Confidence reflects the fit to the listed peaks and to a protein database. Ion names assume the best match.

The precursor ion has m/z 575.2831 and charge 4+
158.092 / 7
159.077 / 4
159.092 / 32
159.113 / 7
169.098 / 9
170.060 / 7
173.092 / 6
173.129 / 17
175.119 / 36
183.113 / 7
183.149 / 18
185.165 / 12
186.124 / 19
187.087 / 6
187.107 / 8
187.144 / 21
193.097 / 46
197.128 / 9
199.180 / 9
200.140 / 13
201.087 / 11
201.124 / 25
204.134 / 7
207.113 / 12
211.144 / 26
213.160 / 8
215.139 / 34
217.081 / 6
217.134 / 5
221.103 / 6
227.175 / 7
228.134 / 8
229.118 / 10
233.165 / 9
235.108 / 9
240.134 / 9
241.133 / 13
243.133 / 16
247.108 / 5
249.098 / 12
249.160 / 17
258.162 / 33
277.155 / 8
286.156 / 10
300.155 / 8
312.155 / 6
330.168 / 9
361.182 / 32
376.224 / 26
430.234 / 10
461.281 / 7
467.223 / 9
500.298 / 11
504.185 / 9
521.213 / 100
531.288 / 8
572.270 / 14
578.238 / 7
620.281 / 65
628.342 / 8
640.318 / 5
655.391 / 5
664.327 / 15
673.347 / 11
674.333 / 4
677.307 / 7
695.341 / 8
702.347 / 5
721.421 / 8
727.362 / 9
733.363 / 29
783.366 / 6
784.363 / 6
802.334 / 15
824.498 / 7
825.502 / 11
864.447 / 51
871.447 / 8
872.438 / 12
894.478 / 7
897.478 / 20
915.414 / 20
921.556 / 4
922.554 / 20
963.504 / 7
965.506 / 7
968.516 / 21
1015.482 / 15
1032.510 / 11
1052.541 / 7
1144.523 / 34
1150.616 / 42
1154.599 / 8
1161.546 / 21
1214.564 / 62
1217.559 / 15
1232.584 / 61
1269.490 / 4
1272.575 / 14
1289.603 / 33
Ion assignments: none made
Rank 1: unidentified

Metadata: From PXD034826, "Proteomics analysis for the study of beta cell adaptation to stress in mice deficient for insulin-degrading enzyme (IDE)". Material from Mus musculus was analysed. Conditions of this sample: strain: NOD; material: pancreatic islets. For digestion, trypsin was used. The mass spectrometer used for acquisition was timsTOF. Peaks come from MaxQuant's processed lists, in which most multiply charged fragments are given as 1+.